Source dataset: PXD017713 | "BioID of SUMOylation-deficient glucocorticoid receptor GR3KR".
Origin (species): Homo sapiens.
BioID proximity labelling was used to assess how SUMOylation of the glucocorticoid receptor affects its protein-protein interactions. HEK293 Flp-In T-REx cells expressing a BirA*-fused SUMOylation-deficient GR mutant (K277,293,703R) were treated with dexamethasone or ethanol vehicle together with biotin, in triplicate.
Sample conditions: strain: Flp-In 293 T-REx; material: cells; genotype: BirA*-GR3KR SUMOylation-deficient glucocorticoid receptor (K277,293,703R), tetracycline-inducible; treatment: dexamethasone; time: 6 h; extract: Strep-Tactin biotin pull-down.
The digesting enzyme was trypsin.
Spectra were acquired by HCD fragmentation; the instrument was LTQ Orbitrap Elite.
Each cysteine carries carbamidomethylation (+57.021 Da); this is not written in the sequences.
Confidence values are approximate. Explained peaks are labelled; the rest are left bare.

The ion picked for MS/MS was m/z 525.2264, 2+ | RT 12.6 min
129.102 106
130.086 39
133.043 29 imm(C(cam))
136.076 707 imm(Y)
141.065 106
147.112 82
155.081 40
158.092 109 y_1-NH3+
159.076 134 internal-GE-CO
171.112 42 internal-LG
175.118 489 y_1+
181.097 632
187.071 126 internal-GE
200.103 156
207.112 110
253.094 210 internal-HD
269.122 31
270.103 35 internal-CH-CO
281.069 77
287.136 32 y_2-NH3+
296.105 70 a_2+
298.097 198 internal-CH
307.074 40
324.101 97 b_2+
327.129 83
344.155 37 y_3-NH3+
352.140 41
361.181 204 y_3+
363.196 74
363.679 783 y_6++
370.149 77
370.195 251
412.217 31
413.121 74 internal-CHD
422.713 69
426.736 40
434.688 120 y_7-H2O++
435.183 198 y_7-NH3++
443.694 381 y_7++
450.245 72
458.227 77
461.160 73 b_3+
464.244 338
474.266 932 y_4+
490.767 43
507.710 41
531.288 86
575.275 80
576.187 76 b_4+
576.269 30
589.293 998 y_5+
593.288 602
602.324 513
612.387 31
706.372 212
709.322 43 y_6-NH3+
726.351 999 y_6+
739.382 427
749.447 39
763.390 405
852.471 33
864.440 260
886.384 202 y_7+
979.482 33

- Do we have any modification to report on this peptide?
  The answer is no.

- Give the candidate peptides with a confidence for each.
  YCHDLGER
Confidence: secure